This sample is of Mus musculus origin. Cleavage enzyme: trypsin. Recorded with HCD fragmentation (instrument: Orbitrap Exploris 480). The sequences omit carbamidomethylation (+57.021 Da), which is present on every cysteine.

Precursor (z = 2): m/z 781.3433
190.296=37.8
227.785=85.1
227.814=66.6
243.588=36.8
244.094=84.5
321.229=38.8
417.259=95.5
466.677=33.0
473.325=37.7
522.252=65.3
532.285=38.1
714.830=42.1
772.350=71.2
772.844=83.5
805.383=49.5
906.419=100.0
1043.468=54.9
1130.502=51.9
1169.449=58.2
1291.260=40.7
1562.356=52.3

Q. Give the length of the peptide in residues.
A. Length: 14 residues.

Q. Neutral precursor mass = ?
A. 1560.672 Da [(m/z − 1.00728) × 2].

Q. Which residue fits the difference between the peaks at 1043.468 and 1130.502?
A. Difference 87.034, in line with serine (S) (residue mass 87.032).

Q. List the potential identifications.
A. DQTSSHTSADDKNR
Probability correct: 99%
Also possible: none close

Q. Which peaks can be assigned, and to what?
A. 417.259 y3 +KNR | 532.285 y4 +D | 805.383 y7 +SAD | 906.419 y8 +T | 1043.468 y9 +H | 522.252 y9++ | 1130.502 y10 +S | 244.094 b2 +DQ | 714.830 y13-H2O++ | 772.350 p-H2O++ | 772.844 p-NH3++

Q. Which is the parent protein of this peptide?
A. Cytokine-like nuclear factor N-PAC (Glyr1, Q922P9), residues 97 to 110.